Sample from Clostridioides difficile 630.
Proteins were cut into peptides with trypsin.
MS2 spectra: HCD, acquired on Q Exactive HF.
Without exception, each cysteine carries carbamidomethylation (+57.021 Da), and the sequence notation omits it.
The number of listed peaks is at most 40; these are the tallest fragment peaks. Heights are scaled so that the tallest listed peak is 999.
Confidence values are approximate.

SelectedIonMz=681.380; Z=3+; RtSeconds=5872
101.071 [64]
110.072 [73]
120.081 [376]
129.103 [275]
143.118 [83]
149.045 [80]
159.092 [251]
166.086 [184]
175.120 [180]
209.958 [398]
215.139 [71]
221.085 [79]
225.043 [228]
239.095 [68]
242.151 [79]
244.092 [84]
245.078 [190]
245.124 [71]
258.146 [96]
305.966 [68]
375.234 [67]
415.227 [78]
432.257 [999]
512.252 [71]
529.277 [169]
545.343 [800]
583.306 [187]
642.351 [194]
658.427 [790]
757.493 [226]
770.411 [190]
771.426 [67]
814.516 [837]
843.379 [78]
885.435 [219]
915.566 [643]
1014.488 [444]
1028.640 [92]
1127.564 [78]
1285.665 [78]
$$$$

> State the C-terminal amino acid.
Residue: arginine (R).

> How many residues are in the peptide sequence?
Residues: 20.

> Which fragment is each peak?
[(101.071, "immonium Q"), (175.120, "y1"), (215.139, "LT internal"), (242.151, "LQ internal"), (244.092, "QD internal"), (245.078, "DE internal"), (245.124, "y2-NH3"), (258.146, "TGV internal"), (375.234, "y3"), (415.227, "b5"), (432.257, "y4"), (512.252, "b6-NH3"), (529.277, "b6"), (545.343, "y5"), (642.351, "b7"), (658.427, "y6"), (757.493, "y7"), (770.411, "b8"), (814.516, "y8"), (885.435, "b9"), (915.566, "y9"), (1014.488, "b10"), (1028.640, "y10"), (1127.564, "b11")]

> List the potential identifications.
KGGTANLQDELTGVLIGLSR
Conf.: very high
Next best: none

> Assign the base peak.
That's y4 at m/z 432.257, in other words the last 4 residues (GLSR), charge 1+.

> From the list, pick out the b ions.
b5, b6, b7, b8, b9, b10 and b11.

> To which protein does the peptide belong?
Hydroxylamine reductase (hcp, Q185V5), residues 27 to 46.